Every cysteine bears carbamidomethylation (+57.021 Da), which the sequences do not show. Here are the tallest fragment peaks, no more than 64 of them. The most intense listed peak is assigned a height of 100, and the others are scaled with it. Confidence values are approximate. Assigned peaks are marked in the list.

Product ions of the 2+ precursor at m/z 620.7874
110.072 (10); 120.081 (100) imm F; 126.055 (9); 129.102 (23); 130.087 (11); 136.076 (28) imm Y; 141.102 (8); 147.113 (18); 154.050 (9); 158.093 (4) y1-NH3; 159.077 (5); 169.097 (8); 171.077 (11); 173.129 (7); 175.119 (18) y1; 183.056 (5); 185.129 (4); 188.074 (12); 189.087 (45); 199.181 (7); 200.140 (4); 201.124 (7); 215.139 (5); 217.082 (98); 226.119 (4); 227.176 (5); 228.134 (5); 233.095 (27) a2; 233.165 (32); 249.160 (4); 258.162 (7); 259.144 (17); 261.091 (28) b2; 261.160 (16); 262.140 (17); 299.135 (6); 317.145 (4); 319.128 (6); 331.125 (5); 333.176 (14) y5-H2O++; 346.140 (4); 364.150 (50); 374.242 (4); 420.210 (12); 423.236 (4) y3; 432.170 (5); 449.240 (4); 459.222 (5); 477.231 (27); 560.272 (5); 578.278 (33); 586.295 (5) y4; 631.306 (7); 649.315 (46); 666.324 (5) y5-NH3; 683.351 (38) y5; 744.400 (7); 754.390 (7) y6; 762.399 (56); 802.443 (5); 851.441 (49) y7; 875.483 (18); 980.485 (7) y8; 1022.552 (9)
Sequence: MEEPAPYTFR, probability 99%
Elemental formula: C56H81N13O17S
Calculated monoisotopic mass: 1239.5594 Da
Precursor mass error: +0.7 ppm
Bond coverage: 7 of 9
Neutral mass: 1239.560 Da

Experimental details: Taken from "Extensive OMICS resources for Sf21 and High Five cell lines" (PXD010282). The study's record names Spodoptera frugiperda and Trichoplusia ni. The sample: strain: Sf21; material: cells; extract: tryptic peptides, high pH reversed-phase prefractionated; method: MaxQuant Andromeda peak list, HCD FTMS. The digesting enzyme was trypsin. Fragment m/z values are singly charged equivalents where a charge could be assigned, and as recorded otherwise.